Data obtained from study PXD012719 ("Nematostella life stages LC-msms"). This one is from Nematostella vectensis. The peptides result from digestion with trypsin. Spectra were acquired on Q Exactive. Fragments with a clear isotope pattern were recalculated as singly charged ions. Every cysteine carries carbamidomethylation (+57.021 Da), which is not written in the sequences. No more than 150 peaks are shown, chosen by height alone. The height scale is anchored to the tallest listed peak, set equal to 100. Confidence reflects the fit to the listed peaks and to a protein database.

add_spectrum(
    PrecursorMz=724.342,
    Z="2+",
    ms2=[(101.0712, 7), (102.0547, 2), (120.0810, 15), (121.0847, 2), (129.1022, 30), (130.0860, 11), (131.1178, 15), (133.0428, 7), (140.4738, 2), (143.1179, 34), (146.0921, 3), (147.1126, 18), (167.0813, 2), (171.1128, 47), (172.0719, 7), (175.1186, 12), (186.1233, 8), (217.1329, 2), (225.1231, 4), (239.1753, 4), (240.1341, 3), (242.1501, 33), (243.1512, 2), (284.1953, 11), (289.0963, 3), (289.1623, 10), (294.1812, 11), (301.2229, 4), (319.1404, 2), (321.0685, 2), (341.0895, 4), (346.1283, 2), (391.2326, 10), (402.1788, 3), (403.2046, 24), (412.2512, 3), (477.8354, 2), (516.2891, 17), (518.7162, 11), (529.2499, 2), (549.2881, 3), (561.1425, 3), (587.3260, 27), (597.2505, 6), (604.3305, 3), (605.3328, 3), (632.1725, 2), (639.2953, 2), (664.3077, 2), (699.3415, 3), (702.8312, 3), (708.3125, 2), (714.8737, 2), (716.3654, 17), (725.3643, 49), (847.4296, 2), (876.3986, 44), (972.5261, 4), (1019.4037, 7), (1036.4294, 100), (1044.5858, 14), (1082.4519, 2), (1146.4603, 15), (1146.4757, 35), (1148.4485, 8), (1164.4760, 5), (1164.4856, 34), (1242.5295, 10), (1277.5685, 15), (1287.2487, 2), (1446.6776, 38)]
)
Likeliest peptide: AVLQCCEALNNR (near certain, 99%)
Mods: only the fixed ones; Formula: C57H98N20O20S2; Explained intensity: 60%
Explained peaks: 175.12 = y1, 289.16 = y2, 403.20 = y3, 516.29 = y4, 587.33 = y5, 716.37 = y6, 876.40 = y7, 1036.43 = y8, 518.72 = y8 2+, 1164.49 = y9, 1277.57 = y10, 639.30 = y10 2+, 171.11 = b2, 284.20 = b3, 412.25 = b4, 699.34 = y6-NH3, 1019.40 = y8-NH3, 1146.48 = y9-H2O, 143.12 = a2, 242.15 = LQ internal, 289.10 = QC internal, 321.07 = CC internal, 402.18 = LQC internal, 101.07 = imm Q, 102.05 = imm E, 133.04 = imm C(cam), 243.15 = LQ internal isotope